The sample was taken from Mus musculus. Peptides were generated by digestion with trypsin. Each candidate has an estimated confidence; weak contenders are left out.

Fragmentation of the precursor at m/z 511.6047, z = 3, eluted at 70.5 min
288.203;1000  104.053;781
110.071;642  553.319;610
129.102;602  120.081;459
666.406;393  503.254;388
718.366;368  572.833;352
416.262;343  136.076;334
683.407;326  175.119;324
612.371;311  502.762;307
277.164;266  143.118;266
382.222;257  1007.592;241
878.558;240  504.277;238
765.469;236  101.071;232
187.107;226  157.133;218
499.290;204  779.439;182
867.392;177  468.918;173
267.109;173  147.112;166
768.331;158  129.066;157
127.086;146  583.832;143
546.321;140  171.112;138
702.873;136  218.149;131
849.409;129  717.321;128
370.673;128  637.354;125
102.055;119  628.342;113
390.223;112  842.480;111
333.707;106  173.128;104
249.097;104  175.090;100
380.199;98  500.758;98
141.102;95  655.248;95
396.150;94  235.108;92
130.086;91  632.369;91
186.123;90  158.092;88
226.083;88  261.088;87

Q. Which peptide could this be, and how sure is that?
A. GAMEHELVLHQLR
Confidence in the match: 99%
Could also be: nothing close

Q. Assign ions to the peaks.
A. a2 101.07 | imm E 102.06 | imm M 104.05 | imm H 110.07 | b2 129.07 | y1-NH3 158.09 | y1 175.12 | EH-H2O internal 249.10 | ME internal 261.09 | EH internal 267.11 | y4²⁺ 277.16 | y2 288.20 | y5²⁺ 333.71 | EHE internal 396.15 | y3 416.26 | y11³⁺ 468.92 | y4 553.32 | y9²⁺ 572.83 | y10-H2O²⁺ 628.34 | y10²⁺ 637.35 | b6 655.25 | y5 666.41 | y11²⁺ 702.87 | y6 765.47 | b7 768.33 | b8 867.39 | y7 878.56 | y8 1007.59